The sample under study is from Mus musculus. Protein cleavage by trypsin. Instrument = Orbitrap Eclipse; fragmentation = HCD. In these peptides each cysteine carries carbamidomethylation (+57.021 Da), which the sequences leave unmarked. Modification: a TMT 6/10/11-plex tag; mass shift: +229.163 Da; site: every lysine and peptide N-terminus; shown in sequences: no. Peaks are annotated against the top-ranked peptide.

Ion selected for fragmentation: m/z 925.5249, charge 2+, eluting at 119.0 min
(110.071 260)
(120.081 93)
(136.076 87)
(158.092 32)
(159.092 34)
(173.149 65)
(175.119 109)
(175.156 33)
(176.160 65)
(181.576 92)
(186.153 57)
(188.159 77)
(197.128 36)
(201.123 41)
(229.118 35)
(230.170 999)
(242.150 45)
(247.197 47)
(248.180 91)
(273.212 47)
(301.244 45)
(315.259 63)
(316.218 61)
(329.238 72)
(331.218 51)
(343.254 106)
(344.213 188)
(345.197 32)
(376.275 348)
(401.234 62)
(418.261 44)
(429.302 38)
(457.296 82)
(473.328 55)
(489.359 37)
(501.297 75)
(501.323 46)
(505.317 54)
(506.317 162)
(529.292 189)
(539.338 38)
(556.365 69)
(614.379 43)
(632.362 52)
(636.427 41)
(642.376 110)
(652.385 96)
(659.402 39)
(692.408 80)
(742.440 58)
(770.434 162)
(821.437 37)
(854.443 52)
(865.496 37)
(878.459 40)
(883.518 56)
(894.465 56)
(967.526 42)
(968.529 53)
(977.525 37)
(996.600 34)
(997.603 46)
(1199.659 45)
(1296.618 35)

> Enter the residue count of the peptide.
Its length is 12 residues.

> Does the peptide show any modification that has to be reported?
None to report.

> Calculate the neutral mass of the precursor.
The value is 1849.035 Da, the product of (m/z − 1.00728) and 2.

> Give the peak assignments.
376.275 (y1), 505.317 (y2), 652.385 (y3), 854.443 (y5), 967.526 (y6), 344.213 (b1), 401.234 (b2), 529.292 (b3), 642.376 (b4), 770.434 (b5), 883.518 (b6), 996.600 (b7), 316.218 (a1), 501.297 (a3), 614.379 (a4), 742.440 (a5), 120.081 (immonium F), 230.170 (whole tag)

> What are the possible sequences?
NGQLQILSDFEK
Reliability: 99%